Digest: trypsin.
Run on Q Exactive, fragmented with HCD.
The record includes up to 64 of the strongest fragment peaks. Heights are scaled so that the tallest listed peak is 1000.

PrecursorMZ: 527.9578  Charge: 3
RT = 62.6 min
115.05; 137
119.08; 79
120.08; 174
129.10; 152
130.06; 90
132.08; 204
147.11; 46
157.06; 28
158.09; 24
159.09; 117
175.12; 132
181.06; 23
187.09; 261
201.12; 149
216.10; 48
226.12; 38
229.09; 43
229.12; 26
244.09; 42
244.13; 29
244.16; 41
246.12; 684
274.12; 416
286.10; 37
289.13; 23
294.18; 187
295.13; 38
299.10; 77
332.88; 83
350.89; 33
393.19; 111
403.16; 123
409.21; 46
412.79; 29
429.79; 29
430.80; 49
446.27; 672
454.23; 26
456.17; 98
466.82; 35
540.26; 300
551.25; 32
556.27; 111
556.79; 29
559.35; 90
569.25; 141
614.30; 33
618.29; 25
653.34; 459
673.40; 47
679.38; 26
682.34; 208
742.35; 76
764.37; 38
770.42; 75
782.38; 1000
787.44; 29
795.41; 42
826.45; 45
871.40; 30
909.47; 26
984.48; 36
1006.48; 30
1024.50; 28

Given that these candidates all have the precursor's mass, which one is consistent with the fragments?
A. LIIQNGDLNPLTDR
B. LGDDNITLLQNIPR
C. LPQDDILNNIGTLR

C
Matching b and y ions: 1 for A, 1 for B and 10 for C.

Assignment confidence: near certain, 99%
Fragment annotation: 175.12 -> y1 | 446.27 -> y4 | 559.35 -> y5 | 673.40 -> y6 | 787.44 -> y7 | 454.23 -> b4 | 569.25 -> b5 | 682.34 -> b6 | 795.41 -> b7 | 909.47 -> b8 | 158.09 -> y1-NH3 | 770.42 -> y7-NH3 | 551.25 -> b5-H2O | 1006.48 -> b9-NH3 | 456.17 -> internal PQDD